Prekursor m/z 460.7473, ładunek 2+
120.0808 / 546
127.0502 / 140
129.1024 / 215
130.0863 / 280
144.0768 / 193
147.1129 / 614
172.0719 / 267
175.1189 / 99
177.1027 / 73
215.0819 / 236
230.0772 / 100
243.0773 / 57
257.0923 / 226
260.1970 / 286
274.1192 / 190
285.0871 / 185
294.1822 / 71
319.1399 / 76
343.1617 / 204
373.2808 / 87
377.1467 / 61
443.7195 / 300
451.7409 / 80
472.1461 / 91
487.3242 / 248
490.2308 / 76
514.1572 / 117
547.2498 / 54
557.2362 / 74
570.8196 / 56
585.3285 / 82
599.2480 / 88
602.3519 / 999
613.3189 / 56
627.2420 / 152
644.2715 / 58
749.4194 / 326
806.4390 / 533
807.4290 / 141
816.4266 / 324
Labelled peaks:
- y1 +K, 147.1129
- y2 +I, 260.1970
- y3 +L, 373.2808
- y4 +N, 487.3242
- y5 +D, 602.3519
- y6 +F, 749.4194
- y7 +G, 806.4390
- b2 +NG, 172.0719
- b3 +F, 319.1399
- y1-H2O, 129.1024
- y1-NH3, 130.0863
- y5-NH3, 585.3285
- b6-NH3, 644.2715
- a2, 144.0768
- parent-H2O++, 451.7409
- internal DN, 230.0772
- internal DNL, 343.1617
- internal FDN, 377.1467
- internal FDNL, 490.2308
- imm F, 120.0808
Suggested sequence: NGFDNLIK [99%]
PTMs: none
Bond coverage: 7 of 7
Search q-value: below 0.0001
From protein: DUF4836 family protein (Celly_1263, F0RGR2)

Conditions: Organisms in this study: Cellulophaga lytica and Pseudosulfitobacter pseudonitzschiae. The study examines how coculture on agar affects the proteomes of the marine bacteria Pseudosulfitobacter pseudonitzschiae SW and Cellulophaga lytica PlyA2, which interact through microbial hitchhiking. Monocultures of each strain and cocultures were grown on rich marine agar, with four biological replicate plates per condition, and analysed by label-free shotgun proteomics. The sample: material: cells from agar colonies; medium: RMAR agar (1.2% agar). The proteins underwent trypsin digestion. The instrument in this experiment was Orbitrap Exploris 480; ions were fragmented by HCD.